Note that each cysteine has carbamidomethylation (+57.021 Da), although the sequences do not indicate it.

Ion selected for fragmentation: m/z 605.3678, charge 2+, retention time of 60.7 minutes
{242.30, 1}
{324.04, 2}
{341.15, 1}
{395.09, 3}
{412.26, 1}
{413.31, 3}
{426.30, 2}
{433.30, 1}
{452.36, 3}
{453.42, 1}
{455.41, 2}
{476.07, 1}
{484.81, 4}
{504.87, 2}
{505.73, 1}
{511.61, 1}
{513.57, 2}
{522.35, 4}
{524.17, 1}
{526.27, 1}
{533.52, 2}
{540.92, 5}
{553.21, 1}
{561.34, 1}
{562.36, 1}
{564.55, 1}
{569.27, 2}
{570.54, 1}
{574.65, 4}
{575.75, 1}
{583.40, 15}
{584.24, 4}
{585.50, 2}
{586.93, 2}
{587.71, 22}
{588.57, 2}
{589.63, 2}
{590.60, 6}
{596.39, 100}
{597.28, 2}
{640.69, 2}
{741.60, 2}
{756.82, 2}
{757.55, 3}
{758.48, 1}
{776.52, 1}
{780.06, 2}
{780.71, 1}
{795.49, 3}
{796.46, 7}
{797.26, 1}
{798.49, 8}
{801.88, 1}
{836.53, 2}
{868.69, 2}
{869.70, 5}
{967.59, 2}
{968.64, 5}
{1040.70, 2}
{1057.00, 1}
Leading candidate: QIVAGTNLFIK[Label:13C(6)]
Probability: 0.99
Formula: C50[13C]6H94N14O15 | Precursor error: -1.1 ppm | Backbone bonds with an ion: 4 of 10 | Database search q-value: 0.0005 | Species: Mus musculus | Observed mass: 1208.721 Da
Peak identities: 413.31 [y3]; 798.49 [y7]; 869.70 [y8]; 968.64 [y9]; 484.81 [y9++]; 452.36 [b5-NH3]; 596.39 [precursor-H2O++]; 453.42 [b5-NH3 M+1]

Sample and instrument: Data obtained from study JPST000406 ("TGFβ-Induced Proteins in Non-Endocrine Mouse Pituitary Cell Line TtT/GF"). Species sampled: Mus musculus. Sample details: strain: TtT/GF; material: cultured cells; silac mix: vehicle (light) and SB431542 TGFβ receptor I inhibitor (heavy); fraction: fraction 15. The digest was prepared with trypsin. The data come from LTQ Orbitrap. Fragments were measured at unit resolution, so match them within 0.5 m/z.